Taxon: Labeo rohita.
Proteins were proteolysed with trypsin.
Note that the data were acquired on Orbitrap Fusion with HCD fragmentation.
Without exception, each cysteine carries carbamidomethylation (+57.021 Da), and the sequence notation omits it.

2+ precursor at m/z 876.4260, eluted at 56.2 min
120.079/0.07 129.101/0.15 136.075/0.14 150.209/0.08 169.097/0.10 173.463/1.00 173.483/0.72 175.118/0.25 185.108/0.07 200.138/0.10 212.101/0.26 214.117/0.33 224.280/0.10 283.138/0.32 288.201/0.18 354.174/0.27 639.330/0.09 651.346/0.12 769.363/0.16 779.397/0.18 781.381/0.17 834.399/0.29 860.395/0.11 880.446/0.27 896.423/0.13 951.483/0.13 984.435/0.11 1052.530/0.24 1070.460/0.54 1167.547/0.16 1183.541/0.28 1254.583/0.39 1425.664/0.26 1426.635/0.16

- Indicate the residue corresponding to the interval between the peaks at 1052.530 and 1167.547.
  The difference is 115.017, which corresponds to aspartate (D), residue mass 115.027.

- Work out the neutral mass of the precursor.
  1750.837 Da, from (m/z − 1.00728) × 2.

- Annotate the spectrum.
  136.08 -> imm(Y), 175.12 -> y1, 214.12 -> b2, 288.20 -> y2, 651.35 -> y5, 779.40 -> y6, 880.45 -> y7, 951.48 -> y8, 1052.53 -> y9, 1167.55 -> y10, 1254.58 -> y11, 1425.66 -> y13

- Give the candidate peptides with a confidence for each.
    VNLGNSDTATQYAEIR (confidence 90%)

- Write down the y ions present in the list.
  y1, y2, y5, y6, y7, y8, y9, y10, y11 and y13.

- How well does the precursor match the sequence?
  Computed m/z 876.4316, giving -6.4 ppm error.

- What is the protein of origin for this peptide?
  Carcinoembryonic antigen-related cell adhesion molecule 20-like protein (ROHU_006085, A0A498N7K2), residues 90 to 105.